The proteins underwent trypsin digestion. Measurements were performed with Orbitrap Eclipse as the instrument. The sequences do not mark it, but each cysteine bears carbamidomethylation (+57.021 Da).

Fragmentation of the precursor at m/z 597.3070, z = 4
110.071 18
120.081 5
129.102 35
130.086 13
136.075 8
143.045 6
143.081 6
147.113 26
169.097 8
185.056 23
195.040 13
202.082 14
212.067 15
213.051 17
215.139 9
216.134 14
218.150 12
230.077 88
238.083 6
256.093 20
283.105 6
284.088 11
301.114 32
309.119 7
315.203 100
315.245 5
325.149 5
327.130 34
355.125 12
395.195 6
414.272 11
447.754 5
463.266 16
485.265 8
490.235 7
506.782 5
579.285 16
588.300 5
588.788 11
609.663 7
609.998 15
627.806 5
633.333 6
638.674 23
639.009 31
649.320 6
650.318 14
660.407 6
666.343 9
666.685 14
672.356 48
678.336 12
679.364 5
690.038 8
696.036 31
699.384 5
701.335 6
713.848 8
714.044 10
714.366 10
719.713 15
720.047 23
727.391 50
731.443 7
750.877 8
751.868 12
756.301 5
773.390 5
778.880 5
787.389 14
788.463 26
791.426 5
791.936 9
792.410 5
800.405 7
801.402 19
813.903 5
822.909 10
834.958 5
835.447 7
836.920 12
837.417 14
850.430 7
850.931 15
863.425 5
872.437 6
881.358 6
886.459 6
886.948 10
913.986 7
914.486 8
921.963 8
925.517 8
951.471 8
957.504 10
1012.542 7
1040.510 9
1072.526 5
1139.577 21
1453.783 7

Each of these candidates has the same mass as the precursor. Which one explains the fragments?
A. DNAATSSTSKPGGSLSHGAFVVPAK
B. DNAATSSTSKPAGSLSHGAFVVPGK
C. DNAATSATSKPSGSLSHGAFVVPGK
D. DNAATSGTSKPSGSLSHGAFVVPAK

Select D (DNAATSGTSKPSGSLSHGAFVVPAK).

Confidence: very high
Marked peaks:
  315.203 y3
  230.077 b2
  727.391 y15(2+)
  672.356 y21(3+)
  129.102 y1-H2O
  301.114 b3
  639.009 y20(3+)+i
  696.036 y22(3+)
  147.113 y1
  788.463 y8
  720.047 y23(3+)+i
  638.674 y20(3+)
  110.071 H immonium
  213.051 b2-NH3
  463.266 y9(2+)
  212.067 b2-H2O
  719.713 y23(3+)
  216.134 internal-SK
  202.082 a2
  130.086 y1-NH3
  355.125 b4-NH3
  218.150 y2
  414.272 y4
  284.088 b3-NH3
  957.504 y20(2+)
  914.486 y19(2+)+i
  485.265 y15(3+)
  925.517 y9
  169.097 internal-PA
  731.443 y7
  913.986 y19(2+)
  609.663 y19(3+)
  1453.783 y15
  283.105 b3-H2O
  660.407 y6
  143.081 internal-AA
  506.782 y10(2+)
  834.958 y17(2+)
  120.081 F immonium